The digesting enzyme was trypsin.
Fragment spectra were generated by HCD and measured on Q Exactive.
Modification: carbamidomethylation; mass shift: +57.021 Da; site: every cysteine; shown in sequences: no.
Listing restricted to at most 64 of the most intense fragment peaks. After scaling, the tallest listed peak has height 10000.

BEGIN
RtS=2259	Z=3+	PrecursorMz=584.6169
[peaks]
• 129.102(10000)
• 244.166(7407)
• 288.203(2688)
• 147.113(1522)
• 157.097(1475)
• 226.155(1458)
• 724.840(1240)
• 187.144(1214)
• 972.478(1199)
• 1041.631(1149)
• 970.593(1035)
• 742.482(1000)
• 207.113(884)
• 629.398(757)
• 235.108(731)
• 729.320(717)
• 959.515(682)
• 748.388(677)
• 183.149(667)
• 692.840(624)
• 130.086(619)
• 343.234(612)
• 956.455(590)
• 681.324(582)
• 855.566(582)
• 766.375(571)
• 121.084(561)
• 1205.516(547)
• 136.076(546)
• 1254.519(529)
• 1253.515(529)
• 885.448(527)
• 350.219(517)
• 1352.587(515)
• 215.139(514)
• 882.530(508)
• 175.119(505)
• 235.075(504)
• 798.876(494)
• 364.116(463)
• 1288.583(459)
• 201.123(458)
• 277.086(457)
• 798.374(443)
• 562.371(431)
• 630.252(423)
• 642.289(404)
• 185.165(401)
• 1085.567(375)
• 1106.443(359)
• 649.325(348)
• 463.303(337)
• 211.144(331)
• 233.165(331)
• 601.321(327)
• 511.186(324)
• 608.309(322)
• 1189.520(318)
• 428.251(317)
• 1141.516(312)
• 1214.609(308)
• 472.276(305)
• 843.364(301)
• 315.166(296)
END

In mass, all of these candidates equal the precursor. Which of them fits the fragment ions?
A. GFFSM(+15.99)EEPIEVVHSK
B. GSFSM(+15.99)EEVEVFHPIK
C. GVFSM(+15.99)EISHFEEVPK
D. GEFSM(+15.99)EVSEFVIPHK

C = GVFSM(+15.99)EISHFEEVPK. Matched b and y ions: 1 for A, 1 for B, 14 for C and 1 for D.

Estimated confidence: secure, 99%
Fragment annotation: 129.102 a2, 244.166 y2, 147.113 y1, 157.097 b2, 226.155 y2-H2O, 724.840 y12^2, 972.478 y8, 207.113 int(FS-CO), 235.108 int(FS), 748.388 y6, 692.840 y12-CH4SO^2, 130.086 y1-NH3, 343.234 y3, 681.324 y11^2, 766.375 y13-CH4SO^2, 885.448 y7, 235.075 int(SM(+15.99)), 798.876 y13^2 isotope, 364.116 int(SM(+15.99)E), 201.123 int(IS), 277.086 int(M(+15.99)E), 798.374 y13^2, 1085.567 y9, 649.325 y11-CH4SO^2, 601.321 y5, 511.186 int(FSM(+15.99)E), 1214.609 y10, 472.276 y4